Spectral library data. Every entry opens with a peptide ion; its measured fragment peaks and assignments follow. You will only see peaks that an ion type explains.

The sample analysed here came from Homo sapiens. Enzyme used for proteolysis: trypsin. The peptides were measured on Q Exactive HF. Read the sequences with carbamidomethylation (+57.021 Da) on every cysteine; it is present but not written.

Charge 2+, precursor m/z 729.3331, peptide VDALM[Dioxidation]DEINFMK
120.081	84	Imm-F
129.103	54	y1-H2O
130.087	24	y1-NH3
147.113	51	y1
187.108	36	a2
215.103	100	b2
278.153	18	y2
286.141	62	b3
408.107	16	int. M[Dioxidation]DE
425.222	19	y3
539.261	26	y4
652.351	14	y5
781.393	11	y6
896.421	37	y7
1059.451	60	y8
1172.530	19	y9
1243.574	16	y10
1244.573	17	y10 iso1
1358.610	12	y11
Posterior probability: 90%